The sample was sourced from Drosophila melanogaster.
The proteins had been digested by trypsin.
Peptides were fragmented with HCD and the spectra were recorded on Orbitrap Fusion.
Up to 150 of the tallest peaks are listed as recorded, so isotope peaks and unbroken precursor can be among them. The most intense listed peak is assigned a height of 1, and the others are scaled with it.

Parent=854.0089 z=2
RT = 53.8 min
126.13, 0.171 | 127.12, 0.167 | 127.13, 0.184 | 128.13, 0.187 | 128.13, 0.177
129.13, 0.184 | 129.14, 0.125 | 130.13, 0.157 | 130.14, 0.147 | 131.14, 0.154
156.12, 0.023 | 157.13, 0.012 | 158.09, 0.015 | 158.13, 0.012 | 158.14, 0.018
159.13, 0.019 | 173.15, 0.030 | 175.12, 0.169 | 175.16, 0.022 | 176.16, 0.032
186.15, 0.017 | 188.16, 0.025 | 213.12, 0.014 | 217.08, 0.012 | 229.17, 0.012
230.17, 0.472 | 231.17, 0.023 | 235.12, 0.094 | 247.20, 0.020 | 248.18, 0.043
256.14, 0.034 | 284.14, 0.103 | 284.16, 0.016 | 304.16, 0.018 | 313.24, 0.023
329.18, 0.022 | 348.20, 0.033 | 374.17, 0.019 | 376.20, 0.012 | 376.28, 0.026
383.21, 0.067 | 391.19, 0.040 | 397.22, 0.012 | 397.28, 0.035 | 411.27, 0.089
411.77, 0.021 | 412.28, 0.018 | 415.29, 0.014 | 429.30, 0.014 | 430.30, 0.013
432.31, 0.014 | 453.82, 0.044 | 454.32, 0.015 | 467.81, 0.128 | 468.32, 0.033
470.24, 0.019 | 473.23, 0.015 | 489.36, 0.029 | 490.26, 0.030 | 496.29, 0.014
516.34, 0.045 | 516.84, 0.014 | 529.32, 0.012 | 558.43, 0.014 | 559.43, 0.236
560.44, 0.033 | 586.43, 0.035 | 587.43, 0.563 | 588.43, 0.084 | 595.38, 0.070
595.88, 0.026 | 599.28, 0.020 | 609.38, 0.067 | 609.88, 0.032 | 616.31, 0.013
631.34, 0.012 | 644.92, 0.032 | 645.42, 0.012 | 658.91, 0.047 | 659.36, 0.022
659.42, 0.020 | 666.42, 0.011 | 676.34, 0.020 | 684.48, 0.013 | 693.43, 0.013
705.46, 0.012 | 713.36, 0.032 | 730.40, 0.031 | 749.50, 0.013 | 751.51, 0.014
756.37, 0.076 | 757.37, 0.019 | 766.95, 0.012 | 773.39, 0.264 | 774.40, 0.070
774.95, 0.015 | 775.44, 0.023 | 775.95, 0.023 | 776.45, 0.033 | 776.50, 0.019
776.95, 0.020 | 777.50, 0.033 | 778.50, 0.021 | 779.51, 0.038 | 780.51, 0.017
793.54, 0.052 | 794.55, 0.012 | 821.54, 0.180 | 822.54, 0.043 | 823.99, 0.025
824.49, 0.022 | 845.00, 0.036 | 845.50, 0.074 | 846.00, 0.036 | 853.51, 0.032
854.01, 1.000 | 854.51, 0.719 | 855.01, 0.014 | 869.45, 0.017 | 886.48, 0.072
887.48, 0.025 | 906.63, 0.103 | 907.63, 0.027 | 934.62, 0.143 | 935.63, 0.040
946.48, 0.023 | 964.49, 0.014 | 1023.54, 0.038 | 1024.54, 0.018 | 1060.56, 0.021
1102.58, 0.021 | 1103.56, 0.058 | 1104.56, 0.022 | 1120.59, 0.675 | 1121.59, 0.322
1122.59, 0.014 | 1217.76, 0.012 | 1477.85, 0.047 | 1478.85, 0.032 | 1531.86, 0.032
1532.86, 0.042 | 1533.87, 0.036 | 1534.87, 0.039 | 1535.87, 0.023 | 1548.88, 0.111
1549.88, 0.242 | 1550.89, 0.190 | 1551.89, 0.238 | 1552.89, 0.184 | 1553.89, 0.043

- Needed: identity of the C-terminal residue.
  The residue is arginine (R).

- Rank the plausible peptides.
  (tmt)-K(tmt)PHLPWVSER - 99%

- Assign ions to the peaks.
  tag reporter at 126.13, tag reporter at 127.12, tag reporter at 127.13, tag reporter at 128.13, tag reporter at 128.13, tag reporter at 129.13, tag reporter at 129.14, tag reporter at 130.13, tag reporter at 130.14, tag reporter at 131.14, y1-NH3 at 158.09, y1 at 175.12, int(SE) at 217.08, cleaved tag at 230.17, cleaved tag M+1 at 231.17, int(PH) at 235.12, int(PW-CO) at 256.14, int(PW) at 284.14, y2 at 304.16, int(PHL) at 348.20, y3-NH3 at 374.17, int(PWV) at 383.21, y3 at 391.19, int(LPW) at 397.22, int(PWVS) at 470.24, y4-NH3 at 473.23, y4 at 490.26, int(LPWV) at 496.29, b5++ at 516.34, b5++ M+1 at 516.84, a1 at 559.43, a1 M+1 at 560.44, b1 at 587.43, b1 M+1 at 588.43, int(PWVSE) at 599.28, b6++ at 609.38, b6++ M+1 at 609.88, int(PHLPW) at 631.34, b7++ at 658.91, b7++ M+1 at 659.42, y5 at 676.34, b2 at 684.48, b8-H2O++ at 693.43, int(PHLPWV) at 730.40, y6-NH3 at 756.37, y6-NH3 M+1 at 757.37, b9++ at 766.95, y6 at 773.39, y6 M+1 at 774.40, a3 at 793.54, a3 M+1 at 794.55, b3 at 821.54, b3 M+1 at 822.54, precursor-H2O++ at 845.00, precursor-NH3++ at 845.50, precursor-NH3++ M+1 at 846.00, precursor++ at 854.01, precursor++ M+1 at 854.51, precursor++ M+2 at 855.01, y7-NH3 at 869.45, y7 at 886.48, y7 M+1 at 887.48, a4 at 906.63, a4 M+1 at 907.63, b4 at 934.62, b4 M+1 at 935.63, y8 at 1023.54, y8 M+1 at 1024.54, y9-H2O at 1102.58, y9-NH3 at 1103.56, y9-NH3 M+1 at 1104.56, y9 at 1120.59, y9 M+1 at 1121.59, y9 M+2 at 1122.59, b6 at 1217.76

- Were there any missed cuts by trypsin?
  No missed cleavages.

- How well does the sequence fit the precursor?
  Taking 854.0090 as the calculated m/z, the error equals -0.1 ppm.

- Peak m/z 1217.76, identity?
  For m/z 1217.76, the assignment is b6: the first 6 residues (KPHLPW), charge 1+.